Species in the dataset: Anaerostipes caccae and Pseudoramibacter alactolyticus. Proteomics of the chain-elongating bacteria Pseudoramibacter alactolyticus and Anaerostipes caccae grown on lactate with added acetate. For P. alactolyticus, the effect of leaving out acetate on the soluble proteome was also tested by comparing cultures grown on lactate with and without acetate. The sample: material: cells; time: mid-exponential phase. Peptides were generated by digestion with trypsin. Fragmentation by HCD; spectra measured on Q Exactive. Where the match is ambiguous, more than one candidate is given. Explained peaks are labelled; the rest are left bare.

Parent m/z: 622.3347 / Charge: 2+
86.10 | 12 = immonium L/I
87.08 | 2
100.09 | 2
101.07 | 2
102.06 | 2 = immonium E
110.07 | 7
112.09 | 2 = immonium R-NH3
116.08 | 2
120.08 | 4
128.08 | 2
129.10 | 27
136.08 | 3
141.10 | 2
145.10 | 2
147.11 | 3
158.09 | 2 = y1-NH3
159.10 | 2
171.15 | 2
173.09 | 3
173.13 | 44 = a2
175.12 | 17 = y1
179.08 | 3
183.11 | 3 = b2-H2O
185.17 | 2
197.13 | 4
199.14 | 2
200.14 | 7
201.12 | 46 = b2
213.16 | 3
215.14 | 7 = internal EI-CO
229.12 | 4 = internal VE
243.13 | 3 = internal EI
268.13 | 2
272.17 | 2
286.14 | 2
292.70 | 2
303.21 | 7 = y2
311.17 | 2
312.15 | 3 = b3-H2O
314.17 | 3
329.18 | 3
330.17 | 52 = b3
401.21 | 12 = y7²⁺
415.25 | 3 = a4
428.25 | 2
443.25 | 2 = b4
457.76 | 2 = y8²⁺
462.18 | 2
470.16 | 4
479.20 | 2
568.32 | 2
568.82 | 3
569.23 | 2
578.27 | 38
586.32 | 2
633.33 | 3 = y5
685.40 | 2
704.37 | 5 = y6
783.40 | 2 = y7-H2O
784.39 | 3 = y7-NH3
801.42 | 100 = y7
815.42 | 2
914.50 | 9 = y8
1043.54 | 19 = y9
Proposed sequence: TVEIPASNEKR - 0.99
PTMs: none | Share of listed intensity explained: 69% | Cleavages seen: 7 of 10 | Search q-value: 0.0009 | Protein match: Small ribosomal subunit protein uS8 (rpsH, E6MHL2) | Residues: 24-34 | Protein's organism: Pseudoramibacter alactolyticus | Measured neutral mass: 1242.655 Da | Order not fixed by the main ion series: T1-V2, S7-E9